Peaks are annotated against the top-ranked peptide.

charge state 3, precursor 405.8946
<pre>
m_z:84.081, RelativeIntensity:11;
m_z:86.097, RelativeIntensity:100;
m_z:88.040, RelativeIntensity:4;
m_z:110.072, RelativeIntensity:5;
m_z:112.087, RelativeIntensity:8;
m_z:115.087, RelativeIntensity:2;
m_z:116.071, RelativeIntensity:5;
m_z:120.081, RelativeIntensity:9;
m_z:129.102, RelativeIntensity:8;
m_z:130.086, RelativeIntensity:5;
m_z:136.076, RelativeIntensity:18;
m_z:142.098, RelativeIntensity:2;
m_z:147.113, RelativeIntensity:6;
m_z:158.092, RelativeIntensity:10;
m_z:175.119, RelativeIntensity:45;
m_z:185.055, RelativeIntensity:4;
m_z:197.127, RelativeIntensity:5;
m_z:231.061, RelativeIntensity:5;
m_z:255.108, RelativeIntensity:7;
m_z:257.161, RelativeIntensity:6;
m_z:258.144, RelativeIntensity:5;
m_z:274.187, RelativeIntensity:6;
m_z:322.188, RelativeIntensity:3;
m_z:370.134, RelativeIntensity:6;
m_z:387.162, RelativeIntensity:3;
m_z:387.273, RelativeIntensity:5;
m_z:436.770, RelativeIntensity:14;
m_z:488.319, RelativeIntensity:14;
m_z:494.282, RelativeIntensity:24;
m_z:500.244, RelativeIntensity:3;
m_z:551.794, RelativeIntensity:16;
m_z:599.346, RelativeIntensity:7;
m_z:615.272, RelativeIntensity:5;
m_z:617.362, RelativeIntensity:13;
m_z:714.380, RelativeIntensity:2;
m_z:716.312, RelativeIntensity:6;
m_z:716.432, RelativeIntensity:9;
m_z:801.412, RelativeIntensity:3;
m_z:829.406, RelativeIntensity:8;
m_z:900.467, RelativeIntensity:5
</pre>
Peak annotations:
175.119: y1 +R
274.187: y2 +V
387.273: y3 +L
617.362: y5 +E[Methyl]S
716.432: y6 +V
436.770: y7 2+ +R
494.282: y8 2+ +D
551.794: y9 2+ +D
500.244: b4
829.406: b7 +VE[Methyl]S
158.092: y1-NH3
257.161: y2-NH3
599.346: y5-H2O
801.412: a7
231.061: int DD
387.162: int DDR
86.097: imm(L/I)
88.040: imm(D)
112.087: imm(R-NH3)
Likeliest peptide: IDDRVE[Methyl]SLVR
Confidence: speculative, 25%

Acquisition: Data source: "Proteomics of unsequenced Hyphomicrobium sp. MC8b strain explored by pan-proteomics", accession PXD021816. The origin of the sample is Hyphomicrobium sp. MC8b. Experimental condition: strain: MC8b; material: cells; medium: mineral minimal medium; time: exponential phase; genome: PRJEB40967. Digestion enzyme: trypsin. These spectra were measured on Q Exactive HF.